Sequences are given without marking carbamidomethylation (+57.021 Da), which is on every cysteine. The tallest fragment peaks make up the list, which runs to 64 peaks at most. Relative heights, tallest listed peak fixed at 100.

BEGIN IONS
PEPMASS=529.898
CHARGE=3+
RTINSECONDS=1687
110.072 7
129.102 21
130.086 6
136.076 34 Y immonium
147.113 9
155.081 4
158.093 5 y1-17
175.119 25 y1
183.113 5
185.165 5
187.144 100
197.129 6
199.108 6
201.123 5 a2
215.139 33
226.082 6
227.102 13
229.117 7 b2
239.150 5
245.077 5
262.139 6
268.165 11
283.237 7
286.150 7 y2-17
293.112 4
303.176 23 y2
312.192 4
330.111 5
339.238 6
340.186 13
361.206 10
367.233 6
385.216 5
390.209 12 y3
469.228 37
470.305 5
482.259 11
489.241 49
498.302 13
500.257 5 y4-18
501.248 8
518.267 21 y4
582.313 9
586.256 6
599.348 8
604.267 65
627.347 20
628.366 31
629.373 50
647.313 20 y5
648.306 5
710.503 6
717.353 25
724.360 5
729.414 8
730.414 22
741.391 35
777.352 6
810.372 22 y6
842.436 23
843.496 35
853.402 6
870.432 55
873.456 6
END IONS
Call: LDESMAMYEQSQR
How sure: secure
Mods: none
Calculated monoisotopic mass: 1586.6705 Da
Explained intensity: 18%
Bonds covered: 7 of 12
Source protein: Paramyosin (LOC409787, A0A7M7L7D3)
Position in protein: 386-398
Organism: Apis mellifera
Precursor neutral mass: 1586.672 Da
Residues the ladder does not order: L1-D2, E3-M7

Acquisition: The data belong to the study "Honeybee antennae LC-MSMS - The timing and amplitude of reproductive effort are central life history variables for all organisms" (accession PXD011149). The analysed material came from Apis mellifera. The study asks why honey bees selected for royal jelly production raise far more queens, focusing on sensory differences in nurse bees. Antennal proteomes of nurse bees from unselected Italian bees and royal jelly bees (3 colonies each) were compared by label-free quantification. Peptides were produced with trypsin as the protease. Instrument of acquisition: Q Exactive.